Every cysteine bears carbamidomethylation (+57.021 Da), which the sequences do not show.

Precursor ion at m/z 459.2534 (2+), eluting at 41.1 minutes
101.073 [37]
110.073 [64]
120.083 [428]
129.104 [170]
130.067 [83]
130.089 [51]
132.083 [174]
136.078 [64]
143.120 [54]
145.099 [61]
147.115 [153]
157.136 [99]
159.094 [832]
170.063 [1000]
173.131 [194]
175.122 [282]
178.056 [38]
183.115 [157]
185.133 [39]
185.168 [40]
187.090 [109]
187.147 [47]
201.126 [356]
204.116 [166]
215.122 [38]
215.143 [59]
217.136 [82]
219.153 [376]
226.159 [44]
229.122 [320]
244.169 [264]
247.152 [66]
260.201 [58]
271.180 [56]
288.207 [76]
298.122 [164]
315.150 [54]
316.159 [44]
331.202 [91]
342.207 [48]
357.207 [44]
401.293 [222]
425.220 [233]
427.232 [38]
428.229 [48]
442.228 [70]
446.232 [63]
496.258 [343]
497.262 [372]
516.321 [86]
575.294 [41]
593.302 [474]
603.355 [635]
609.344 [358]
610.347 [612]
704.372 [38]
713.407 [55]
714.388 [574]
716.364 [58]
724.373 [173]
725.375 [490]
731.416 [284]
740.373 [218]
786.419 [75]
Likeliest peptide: WQSDIIR (99%)
Calculated mass: 916.4767 Da
Precursor mass error: +17.0 ppm
Cleavages seen: 6 of 6
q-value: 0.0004
Residues whose order the peaks leave open: none
Peak labels: 101.07 [Q immonium] | 159.09 [W immonium] | 175.12 [y1] | 271.18 [y2-NH3] | 288.21 [y2] | 298.12 [b2-NH3] | 315.15 [b2] | 342.21 [int. DII] | 357.21 [y6-H2O^2+] | 401.29 [y3] | 516.32 [y4] | 603.36 [y5] | 713.41 [y6-H2O] | 714.39 [y6-NH3] | 725.38 [b6-H2O] | 731.42 [y6]

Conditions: The sample: material: bacterial cells; medium: meat simulation medium; time: exponential growth phase. Enzymatic digestion was performed using trypsin. Fragmentation: HCD; instrument: Q Exactive HF-X.